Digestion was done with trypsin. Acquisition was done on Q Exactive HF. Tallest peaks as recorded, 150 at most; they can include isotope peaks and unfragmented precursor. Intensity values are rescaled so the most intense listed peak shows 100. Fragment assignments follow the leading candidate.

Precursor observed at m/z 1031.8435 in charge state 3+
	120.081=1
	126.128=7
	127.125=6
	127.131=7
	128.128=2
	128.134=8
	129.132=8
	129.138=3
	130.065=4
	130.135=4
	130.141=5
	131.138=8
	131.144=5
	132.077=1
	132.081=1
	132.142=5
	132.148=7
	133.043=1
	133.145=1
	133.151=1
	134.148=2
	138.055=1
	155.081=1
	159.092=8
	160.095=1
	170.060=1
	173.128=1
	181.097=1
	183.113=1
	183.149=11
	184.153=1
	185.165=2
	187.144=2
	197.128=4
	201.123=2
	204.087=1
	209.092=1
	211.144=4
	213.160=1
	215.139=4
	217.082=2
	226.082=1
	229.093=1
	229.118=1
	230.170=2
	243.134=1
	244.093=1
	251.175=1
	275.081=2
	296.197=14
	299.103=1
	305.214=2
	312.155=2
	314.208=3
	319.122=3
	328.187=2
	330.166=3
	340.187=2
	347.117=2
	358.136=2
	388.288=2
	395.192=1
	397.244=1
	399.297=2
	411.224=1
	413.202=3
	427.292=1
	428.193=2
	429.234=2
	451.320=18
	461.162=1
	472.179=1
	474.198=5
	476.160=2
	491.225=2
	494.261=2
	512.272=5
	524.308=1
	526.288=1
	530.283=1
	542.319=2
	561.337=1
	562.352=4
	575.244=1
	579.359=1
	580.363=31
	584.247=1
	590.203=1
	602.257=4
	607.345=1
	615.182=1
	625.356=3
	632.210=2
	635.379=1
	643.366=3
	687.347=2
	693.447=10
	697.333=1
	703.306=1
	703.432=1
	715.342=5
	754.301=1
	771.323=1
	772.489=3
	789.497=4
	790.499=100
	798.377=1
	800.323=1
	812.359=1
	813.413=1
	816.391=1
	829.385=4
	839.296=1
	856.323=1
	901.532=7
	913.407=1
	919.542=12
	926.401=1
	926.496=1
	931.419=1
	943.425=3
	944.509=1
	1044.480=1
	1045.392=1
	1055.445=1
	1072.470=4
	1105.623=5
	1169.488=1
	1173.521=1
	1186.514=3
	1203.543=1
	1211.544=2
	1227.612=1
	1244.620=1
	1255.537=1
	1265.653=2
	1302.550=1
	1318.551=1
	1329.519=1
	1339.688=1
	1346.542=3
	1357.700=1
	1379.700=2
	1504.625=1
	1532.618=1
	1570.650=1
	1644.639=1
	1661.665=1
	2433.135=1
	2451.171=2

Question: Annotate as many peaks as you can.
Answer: 451.320 y1; 580.363 y2; 693.447 y3; 790.499 y4; 919.542 y5; 1105.623 y6; 1265.653 y7; 1379.700 y8; 2451.171 y18; 215.139 b2; 314.208 b3; 427.292 b4; 542.319 b5; 643.366 b6; 944.509 b9; 1244.620 b12; 1357.700 b13; 562.352 y2-H2O; 772.489 y4-H2O; 901.532 y5-H2O; 2433.135 y18-H2O; 197.128 b2-H2O; 296.197 b3-H2O; 524.308 b5-H2O; 625.356 b6-H2O; 926.496 b9-H2O; 1339.688 b13-H2O; 187.144 a2; 399.297 a4; 155.081 PG internal; 173.128 TV-CO internal; 183.113 TV-H2O internal; 183.149 PI-CO internal; 185.165 VI-CO internal; 201.123 TV internal; 211.144 PI internal; 213.160 VI internal; 217.082 DT internal; 229.093 NN internal; 229.118 ID internal; 243.134 IE internal; 244.093 DQ internal; 275.081 NC[Carbamidomethyl] internal; 312.155 IDT-H2O internal; 319.122 C[Carbamidomethyl]W-CO internal; 328.187 VID internal; 330.166 IDT internal; 340.187 EPI internal; 347.117 C[Carbamidomethyl]W internal; 358.136 NNE internal; 429.234 TVID internal; 461.162 NC[Carbamidomethyl]W internal; 472.179 NNEN internal; 474.198 PGFGD internal; 476.160 C[Carbamidomethyl]WE internal; 590.203 ENC[Carbamidomethyl]W internal; 602.257 PGFGDQ internal; 120.081 F immonium; 133.043 C(cam) immonium; 159.092 W immonium; 305.214 intact tag; 126.128 tag reporter; 127.125 tag reporter; 127.131 tag reporter; 128.128 tag reporter; 128.134 tag reporter; 129.132 tag reporter; 129.138 tag reporter; 130.135 tag reporter; 130.141 tag reporter; 131.138 tag reporter; 131.144 tag reporter; 132.142 tag reporter; 132.148 tag reporter; 133.145 tag reporter; 133.151 tag reporter; 134.148 tag reporter; 160.095 W immonium 13C; 184.153 PI-CO internal 13C

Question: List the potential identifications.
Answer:
  LTVIDTPGFGDQINNENC[Carbamidomethyl]WEPIEK[TMTpro] (0.99)